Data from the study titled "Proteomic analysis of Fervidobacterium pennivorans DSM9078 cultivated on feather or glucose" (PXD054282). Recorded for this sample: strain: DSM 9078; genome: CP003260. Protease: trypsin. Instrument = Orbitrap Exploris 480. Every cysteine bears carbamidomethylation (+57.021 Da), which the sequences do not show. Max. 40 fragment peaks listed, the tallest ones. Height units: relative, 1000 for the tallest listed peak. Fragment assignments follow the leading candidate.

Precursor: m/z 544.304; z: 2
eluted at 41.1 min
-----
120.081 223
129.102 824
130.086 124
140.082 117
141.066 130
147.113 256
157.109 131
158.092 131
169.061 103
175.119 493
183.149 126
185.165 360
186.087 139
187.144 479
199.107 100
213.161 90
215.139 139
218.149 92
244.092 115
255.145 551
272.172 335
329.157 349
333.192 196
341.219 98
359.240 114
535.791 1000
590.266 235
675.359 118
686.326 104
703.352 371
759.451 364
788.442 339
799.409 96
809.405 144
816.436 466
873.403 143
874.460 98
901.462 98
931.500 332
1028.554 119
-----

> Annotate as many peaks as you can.
m/z 175.119: y1
m/z 272.172: y2
m/z 759.451: y6
m/z 931.500: y8
m/z 329.157: b3
m/z 590.266: b5
m/z 703.352: b6
m/z 816.436: b7
m/z 157.109: y1-H2O
m/z 158.092: y1-NH3
m/z 255.145: y2-NH3
m/z 686.326: b6-NH3
m/z 799.409: b7-NH3
m/z 675.359: a6
m/z 788.442: a7
m/z 535.791: prec-NH3++
m/z 120.081: imm. F

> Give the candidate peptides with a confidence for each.
RGDNFLIPR 99%

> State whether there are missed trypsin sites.
Total missed: 1 (after R1).

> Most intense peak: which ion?
The peak at m/z 535.791 comes from prec-NH3++, that is, the whole peptide after loss of ammonia.

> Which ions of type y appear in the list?
y1, y2, y6 and y8.

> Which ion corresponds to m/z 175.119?
The ion at m/z 175.119 is y1, corresponding to the last residue (R), charge 1+.